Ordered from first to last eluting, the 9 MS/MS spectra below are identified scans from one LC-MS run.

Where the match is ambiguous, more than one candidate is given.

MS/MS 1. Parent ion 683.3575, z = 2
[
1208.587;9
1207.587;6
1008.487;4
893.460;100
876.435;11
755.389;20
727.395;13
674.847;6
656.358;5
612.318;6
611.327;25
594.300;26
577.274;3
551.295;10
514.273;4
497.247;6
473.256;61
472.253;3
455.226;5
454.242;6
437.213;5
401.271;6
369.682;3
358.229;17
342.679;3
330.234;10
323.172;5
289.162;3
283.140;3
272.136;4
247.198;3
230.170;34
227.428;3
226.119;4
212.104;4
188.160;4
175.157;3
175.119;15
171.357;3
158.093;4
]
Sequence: [TMT6plex]-QDPNAPPQNR, very high
Mods: a TMT 6/10/11-plex tag on the N-terminus
Precursor error: +0.4 ppm
Explained intensity: 82%
Bond coverage: 6 of 9
Species: Homo sapiens
Labelled peaks: y(1)+ 175.119, y(2)+ 289.162, y(4)+ 514.273, y(5)+ 611.327, y(8)+ 893.460, y(9)+ 1008.487, b(1)+ 358.229, b(2)+ 473.256, b(5)+ 755.389, y(1)-NH3+ 158.093, y(2)-NH3+ 272.136, y(4)-NH3+ 497.247, y(5)-NH3+ 594.300, y(8)-NH3+ 876.435, a(1)+ 330.234, a(5)+ 727.395, p-NH3++ 674.847, internal PN 212.104, internal PQ 226.119, internal PNA 283.140, internal PPQ 323.172, internal PPQN 437.213, intact tag 230.170

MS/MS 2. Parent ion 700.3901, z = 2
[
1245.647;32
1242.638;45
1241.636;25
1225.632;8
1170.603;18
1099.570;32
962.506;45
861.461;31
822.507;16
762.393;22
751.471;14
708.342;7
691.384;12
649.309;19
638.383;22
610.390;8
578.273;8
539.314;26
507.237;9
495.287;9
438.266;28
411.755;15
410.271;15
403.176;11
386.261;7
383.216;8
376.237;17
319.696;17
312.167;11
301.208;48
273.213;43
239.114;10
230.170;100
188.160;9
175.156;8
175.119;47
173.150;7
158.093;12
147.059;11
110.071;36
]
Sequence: [+229.1629]-AHTVLAASC[+71.0371]AR, high
Species: Homo sapiens
Labelled peaks: y(1)+ 175.119, y(4)+ 507.237, y(5)+ 578.273, y(6)+ 649.309, y(7)+ 762.393, y(8)+ 861.461, y(9)+ 962.506, y(10)+ 1099.570, b(1)+ 301.208, b(2)+ 438.266, b(3)+ 539.314, b(4)+ 638.383, b(5)+ 751.471, b(5)++ 376.237, b(6)+ 822.507, b(6)++ 411.755, y(1)-NH3+ 158.093, y(3)-NH3+ 403.176, a(1)+ 273.213, a(2)+ 410.271, a(4)+ 610.390, p-H2O++ 691.384, internal HT 239.114, immonium H 110.071, intact tag 230.170

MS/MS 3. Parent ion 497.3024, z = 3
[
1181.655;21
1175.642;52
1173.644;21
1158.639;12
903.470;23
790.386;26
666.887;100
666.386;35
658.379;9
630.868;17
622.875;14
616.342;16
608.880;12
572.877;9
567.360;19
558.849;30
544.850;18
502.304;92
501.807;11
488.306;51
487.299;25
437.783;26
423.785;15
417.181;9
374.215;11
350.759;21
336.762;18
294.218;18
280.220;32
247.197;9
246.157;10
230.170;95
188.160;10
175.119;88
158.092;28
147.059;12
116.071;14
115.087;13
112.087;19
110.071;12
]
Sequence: [+229.1629]-K[+229.1629]IC[+71.0371]ELQAR, high
Species: Homo sapiens
Labelled peaks: y(1)+ 175.119, y(2)+ 246.157, y(3)+ 374.215, y(4)+ 487.299, y(5)+ 616.342, y(6)+ 790.386, y(7)+ 903.470, b(1)++ 294.218, b(2)++ 350.759, b(3)++ 437.783, b(4)++ 502.304, b(5)++ 558.849, b(6)++ 622.875, y(1)-NH3+ 158.092, internal IC[+71.0371]E 417.181, immonium R-NH3 112.087, intact tag 230.170

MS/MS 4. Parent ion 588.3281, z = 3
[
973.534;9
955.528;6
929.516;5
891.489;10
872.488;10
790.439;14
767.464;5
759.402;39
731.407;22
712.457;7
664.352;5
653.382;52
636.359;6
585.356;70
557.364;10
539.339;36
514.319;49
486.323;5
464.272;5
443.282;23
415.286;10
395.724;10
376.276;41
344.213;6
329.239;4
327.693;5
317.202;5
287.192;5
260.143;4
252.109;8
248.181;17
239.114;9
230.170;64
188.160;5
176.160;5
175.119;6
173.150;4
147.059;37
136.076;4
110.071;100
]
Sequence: [+229.1629]-GGVAAC[+71.0371]ITHNYK[+229.1629], high
Species: Homo sapiens
Labelled peaks: y(1)+ 376.276, y(2)+ 539.339, y(3)+ 653.382, y(4)+ 790.439, y(4)++ 395.724, y(5)+ 891.489, b(1)+ 287.192, b(2)+ 344.213, b(3)+ 443.282, b(4)+ 514.319, b(5)+ 585.356, b(6)+ 759.402, b(7)+ 872.488, b(8)+ 973.534, y(3)-NH3+ 636.359, b(8)-H2O+ 955.528, a(3)+ 415.286, a(4)+ 486.323, a(5)+ 557.364, a(6)+ 731.407, internal TH 239.114, internal HN 252.109, immonium H 110.071, immonium Y 136.076, intact tag 230.170

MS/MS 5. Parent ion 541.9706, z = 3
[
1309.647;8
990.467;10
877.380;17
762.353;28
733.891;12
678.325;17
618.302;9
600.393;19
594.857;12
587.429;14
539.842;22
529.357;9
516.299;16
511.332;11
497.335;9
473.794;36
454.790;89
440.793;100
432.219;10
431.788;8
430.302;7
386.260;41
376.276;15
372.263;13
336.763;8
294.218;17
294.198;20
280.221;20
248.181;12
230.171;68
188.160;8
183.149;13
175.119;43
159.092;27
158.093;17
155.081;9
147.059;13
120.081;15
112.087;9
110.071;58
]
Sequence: [+229.1629]-K[+229.1629]LMDLEC[+71.0371]SR, high
Species: Homo sapiens
Labelled peaks: y(1)+ 175.119, y(5)+ 678.325, b(1)+ 587.429, b(1)++ 294.218, b(4)++ 473.794, b(6)++ 594.857, y(1)-NH3+ 158.093, immonium R-NH3 112.087, intact tag 230.171

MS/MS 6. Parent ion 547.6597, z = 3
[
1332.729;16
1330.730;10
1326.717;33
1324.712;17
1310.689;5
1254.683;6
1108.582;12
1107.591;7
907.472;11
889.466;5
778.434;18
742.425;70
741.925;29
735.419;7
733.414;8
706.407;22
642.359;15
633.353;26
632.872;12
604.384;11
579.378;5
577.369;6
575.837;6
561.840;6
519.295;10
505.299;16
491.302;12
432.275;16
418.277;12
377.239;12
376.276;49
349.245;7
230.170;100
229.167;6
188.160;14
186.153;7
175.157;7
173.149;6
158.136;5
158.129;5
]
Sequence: [+229.1629]-FK[+229.1629]EC[+71.0371]LDK[+229.1629], high
Species: Homo sapiens
Labelled peaks: y(1)+ 376.276, y(2)+ 491.302, y(3)+ 604.384, y(4)+ 778.434, y(5)+ 907.472, y(6)++ 632.872, b(1)+ 377.239, b(3)++ 432.275, b(4)++ 519.295, b(5)++ 575.837, b(6)++ 633.353, y(5)-H2O+ 889.466, a(1)+ 349.245, intact tag 230.170

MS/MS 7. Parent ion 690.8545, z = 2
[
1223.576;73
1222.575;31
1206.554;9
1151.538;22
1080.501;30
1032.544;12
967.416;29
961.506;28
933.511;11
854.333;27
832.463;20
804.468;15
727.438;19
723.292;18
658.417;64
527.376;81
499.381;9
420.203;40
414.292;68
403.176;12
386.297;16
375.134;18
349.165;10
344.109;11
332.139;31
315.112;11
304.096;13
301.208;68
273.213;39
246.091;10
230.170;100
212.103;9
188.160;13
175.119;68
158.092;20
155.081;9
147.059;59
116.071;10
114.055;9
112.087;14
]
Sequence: [+229.1629]-ALLMC[+71.0371]EAC[+71.0371]R, high
Species: Homo sapiens
Labelled peaks: y(1)+ 175.119, y(2)+ 349.165, y(3)+ 420.203, y(5)+ 723.292, y(6)+ 854.333, y(7)+ 967.416, y(8)+ 1080.501, b(1)+ 301.208, b(2)+ 414.292, b(3)+ 527.376, b(4)+ 658.417, b(5)+ 832.463, b(6)+ 961.506, b(7)+ 1032.544, y(1)-NH3+ 158.092, y(2)-NH3+ 332.139, y(3)-NH3+ 403.176, a(1)+ 273.213, a(2)+ 386.297, a(3)+ 499.381, a(5)+ 804.468, a(6)+ 933.511, internal AC[+71.0371] 246.091, internal C[+71.0371]E 304.096, internal C[+71.0371]EA 375.134, immonium R-NH3 112.087, intact tag 230.170

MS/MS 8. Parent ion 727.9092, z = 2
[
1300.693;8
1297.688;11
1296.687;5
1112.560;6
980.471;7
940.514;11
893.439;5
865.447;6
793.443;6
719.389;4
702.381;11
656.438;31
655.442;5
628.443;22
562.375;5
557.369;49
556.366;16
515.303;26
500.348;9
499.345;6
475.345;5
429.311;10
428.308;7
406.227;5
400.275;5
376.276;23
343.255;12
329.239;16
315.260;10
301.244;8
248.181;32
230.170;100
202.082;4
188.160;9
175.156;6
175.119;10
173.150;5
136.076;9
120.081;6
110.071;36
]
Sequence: [+229.1629]-LGDFGC[+71.0371]SVK[+229.1629], high
Species: Homo sapiens
Labelled peaks: y(1)+ 376.276, y(2)+ 475.345, y(3)+ 562.375, y(5)+ 793.443, y(6)+ 940.514, y(8)+ 1112.560, b(1)+ 343.255, b(2)+ 400.275, b(3)+ 515.303, b(5)+ 719.389, b(6)+ 893.439, b(7)+ 980.471, a(1)+ 315.260, a(6)+ 865.447, immonium F 120.081, intact tag 230.170

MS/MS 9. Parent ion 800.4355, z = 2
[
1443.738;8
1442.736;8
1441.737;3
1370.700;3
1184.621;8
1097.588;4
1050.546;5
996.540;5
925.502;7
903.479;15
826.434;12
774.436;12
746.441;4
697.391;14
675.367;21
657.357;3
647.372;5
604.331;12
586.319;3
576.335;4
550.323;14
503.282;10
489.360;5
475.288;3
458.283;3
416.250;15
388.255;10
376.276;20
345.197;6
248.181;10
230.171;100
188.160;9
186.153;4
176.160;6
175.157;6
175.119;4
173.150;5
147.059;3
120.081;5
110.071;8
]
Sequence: [+229.1629]-WSTAVEFC[+71.0371]K[+229.1629], high
Species: Homo sapiens
Labelled peaks: y(1)+ 376.276, y(2)+ 550.323, y(3)+ 697.391, y(4)+ 826.434, y(5)+ 925.502, y(6)+ 996.540, y(7)+ 1097.588, y(8)+ 1184.621, b(1)+ 416.250, b(2)+ 503.282, b(3)+ 604.331, b(4)+ 675.367, b(5)+ 774.436, b(6)+ 903.479, b(7)+ 1050.546, b(3)-H2O+ 586.319, b(4)-H2O+ 657.357, a(1)+ 388.255, a(2)+ 475.288, a(3)+ 576.335, a(4)+ 647.372, a(5)+ 746.441, immonium F 120.081, intact tag 230.171

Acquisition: The specimen is from Homo sapiens. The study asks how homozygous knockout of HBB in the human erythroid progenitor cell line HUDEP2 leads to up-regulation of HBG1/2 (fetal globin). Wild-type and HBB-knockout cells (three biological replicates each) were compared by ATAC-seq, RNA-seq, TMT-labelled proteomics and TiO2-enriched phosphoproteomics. Recorded for this sample: strain: HUDEP2; material: cells; mixed conditions: wild type and HBB knockout. Cleaved with trypsin. Recorded with HCD fragmentation (instrument: LTQ Orbitrap).